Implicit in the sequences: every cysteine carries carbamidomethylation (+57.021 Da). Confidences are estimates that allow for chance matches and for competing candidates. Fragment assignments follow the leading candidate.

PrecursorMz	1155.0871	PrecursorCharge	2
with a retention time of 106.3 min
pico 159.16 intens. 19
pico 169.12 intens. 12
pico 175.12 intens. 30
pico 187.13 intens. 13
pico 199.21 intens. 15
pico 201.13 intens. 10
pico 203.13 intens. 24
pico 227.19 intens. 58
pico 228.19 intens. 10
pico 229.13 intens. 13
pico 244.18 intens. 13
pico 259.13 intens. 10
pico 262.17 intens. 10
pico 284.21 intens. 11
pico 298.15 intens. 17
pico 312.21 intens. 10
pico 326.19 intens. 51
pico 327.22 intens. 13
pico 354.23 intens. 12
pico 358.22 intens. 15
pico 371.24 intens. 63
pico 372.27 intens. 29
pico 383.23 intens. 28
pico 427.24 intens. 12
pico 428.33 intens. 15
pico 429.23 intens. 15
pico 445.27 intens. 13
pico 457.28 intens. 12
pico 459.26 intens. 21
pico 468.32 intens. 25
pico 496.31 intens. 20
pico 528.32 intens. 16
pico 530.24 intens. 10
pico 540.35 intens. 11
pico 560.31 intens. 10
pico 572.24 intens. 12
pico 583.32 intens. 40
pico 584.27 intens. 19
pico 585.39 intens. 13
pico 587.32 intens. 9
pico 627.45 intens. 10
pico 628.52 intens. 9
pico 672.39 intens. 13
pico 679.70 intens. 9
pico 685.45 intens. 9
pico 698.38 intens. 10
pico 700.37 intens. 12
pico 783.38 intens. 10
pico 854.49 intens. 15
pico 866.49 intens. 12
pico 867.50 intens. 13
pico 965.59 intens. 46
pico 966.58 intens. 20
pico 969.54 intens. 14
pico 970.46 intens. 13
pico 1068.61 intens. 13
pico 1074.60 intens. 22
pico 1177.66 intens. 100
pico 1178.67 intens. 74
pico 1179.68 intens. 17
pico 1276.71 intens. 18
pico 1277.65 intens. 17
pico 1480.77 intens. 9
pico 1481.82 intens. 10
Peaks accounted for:
262.17 y(2) +SR
866.49 y(8)
965.59 y(9) +V
1177.66 y(11) +PD
1276.71 y(12) +V
1480.77 y(14) +GF
203.13 b(2) +MA
560.31 b(5) +MPE
244.18 y(2)-H2O
358.22 y(3)-NH3
698.38 b(7)-H2O
175.12 y(1) or a(2)
966.58 y(9) 13C
1178.67 y(11) 13C
1277.65 y(12) 13C
1481.82 y(14) 13C
Peptide call: MAMPEVGIGFVPDVGGTYLLSR [strong, 90%]
Modifications: none
Formula: C104H165N25O30S2
Precursor mass error: +0.0 ppm
Matched intensity: 33%
Cleavages seen: 8 of 21
From protein: 3-hydroxyisobutyryl-CoA hydrolase (echA9, I7GDU3)
Taxon: Mycolicibacterium smegmatis

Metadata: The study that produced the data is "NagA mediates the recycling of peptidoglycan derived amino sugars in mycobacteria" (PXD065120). The specimen is from Mycolicibacterium smegmatis. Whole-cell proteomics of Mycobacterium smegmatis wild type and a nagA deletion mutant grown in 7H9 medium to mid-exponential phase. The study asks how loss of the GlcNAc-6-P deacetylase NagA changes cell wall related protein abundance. Experimental condition: material: whole cells; medium: Middlebrook 7H9; time: mid-exponential phase (OD600 0.8); genotype: wild type. Digestion was done with trypsin. Instrument for these spectra: Orbitrap Fusion. Expect fragment mass errors of up to 0.5 m/z.